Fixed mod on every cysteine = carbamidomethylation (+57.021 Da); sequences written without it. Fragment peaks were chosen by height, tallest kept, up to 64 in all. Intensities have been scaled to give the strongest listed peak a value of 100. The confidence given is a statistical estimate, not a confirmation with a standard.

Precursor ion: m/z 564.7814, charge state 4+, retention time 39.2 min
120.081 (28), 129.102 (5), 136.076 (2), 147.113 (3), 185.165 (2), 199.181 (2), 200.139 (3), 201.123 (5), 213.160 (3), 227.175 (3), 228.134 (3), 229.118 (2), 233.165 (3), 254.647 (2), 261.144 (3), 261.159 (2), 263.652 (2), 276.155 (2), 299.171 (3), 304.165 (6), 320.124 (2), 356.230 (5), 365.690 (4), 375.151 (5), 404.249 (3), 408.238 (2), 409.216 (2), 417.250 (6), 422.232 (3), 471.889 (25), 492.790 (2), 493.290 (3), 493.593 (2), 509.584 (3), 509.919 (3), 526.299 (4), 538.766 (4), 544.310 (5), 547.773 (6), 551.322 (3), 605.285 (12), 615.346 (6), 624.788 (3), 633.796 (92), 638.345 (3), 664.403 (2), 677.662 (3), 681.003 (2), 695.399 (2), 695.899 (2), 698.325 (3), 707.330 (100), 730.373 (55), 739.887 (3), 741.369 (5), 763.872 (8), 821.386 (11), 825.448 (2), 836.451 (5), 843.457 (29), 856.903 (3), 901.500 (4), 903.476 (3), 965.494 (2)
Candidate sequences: {"KVQSTADIFGDEEGDLFKEK": "secure"}
Modifications: none; Elemental formula: C99H154N24O36; Calculated mass: 2255.0958 Da; Observed mass: 2255.096 Da
Ions assigned: 147.11 = y1+ | 276.16 = y2+ | 404.25 = y3+ | 551.32 = y4+ | 664.40 = y5+ | 836.45 = y7+ | 965.49 = y8+ | 547.77 = y9++ | 605.29 = y10++ | 633.80 = y11++ | 707.33 = y12++ | 471.89 = y12+++ | 763.87 = y13++ | 509.58 = y13+++ | 821.39 = y14++ | 856.90 = y15++ | 356.23 = b3+ | 544.31 = b5+ | 615.35 = b6+ | 730.37 = b7+ | 365.69 = b7++ | 843.46 = b8+ | 422.23 = b8++ | 129.10 = y1-H2O+ | 538.77 = y9-H2O++ | 624.79 = y11-H2O++ | 698.33 = y12-H2O++ | 526.30 = b5-H2O+ | 263.65 = b5-H2O++ | 299.17 = b6-H2O++ | 825.45 = b8-H2O+ | 200.14 = internal VQ-CO | 201.12 = internal DI-CO | 228.13 = internal VQ | 229.12 = internal DI | 233.17 = internal IF-CO | 261.16 = internal IF | 320.12 = internal FGD | 375.15 = internal STAD | 120.08 = imm(F) | 509.92 = y13+++ M+1

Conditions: The sample: run type: standard. How were the ions fragmented? By HCD. Sample: chemically synthesised peptides.